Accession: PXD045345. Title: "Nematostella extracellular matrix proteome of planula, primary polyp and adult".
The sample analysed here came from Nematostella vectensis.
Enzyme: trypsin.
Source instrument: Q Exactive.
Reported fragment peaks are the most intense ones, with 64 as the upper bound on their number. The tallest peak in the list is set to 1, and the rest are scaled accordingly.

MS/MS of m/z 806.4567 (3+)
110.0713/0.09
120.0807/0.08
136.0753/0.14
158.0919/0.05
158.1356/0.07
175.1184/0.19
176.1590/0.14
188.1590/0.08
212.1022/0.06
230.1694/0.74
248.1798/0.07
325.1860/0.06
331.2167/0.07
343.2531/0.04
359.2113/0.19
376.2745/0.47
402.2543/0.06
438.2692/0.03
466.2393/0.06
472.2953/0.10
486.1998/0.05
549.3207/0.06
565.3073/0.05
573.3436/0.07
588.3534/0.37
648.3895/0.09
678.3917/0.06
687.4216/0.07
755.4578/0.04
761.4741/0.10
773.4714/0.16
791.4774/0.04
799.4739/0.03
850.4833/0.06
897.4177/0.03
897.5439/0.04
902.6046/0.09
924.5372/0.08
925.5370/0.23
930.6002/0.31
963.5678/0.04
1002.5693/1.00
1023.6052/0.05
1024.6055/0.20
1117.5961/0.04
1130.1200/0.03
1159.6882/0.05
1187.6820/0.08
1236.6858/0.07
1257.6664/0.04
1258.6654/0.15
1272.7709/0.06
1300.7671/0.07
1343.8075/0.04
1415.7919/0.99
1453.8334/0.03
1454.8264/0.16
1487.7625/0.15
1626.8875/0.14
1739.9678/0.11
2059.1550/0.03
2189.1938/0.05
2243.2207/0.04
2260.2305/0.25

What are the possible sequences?
(tmt)-EITK(tmt)PC(cam)LDPNLLVAGYR
Estimated probability: 0.99

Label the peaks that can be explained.
mz,ion
175.1184,y(1)
466.2393,y(4)
565.3073,y(5)
678.3917,y(6)
791.4774,y(7)
1002.5693,y(9)
1117.5961,y(10)
1487.7625,y(13)
2059.1550,y(16)
359.2113,b(1)
472.2953,b(2)
573.3436,b(3)
930.6002,b(4)
1187.6820,b(6)
1300.7671,b(7)
1415.7919,b(8)
1626.8875,b(10)
1739.9678,b(11)
158.0919,y(1)-NH3
331.2167,a(1)
902.6046,a(4)
1159.6882,a(6)
1272.7709,a(7)
212.1022,int(PN)
325.1860,int(PNL)
438.2692,int(PNLL)
486.1998,int(PC(cam)LD)
136.0753,imm. Y
230.1694,whole tag

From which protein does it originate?
RNA-dependent RNA polymerase (NEMVEDRAFT_v1g70204, A7SA10), residues 479 to 495.

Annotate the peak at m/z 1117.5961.
m/z 1117.5961 is labelled y(10), which refers to the last 10 residues (DPNLLVAGYR), charge 1+.

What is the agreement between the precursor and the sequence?
The calculated m/z comes out at 806.4591, for an error of -2.9 ppm.

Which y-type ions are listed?
y1, y4, y5, y6, y7, y9, y10, y13 and y16.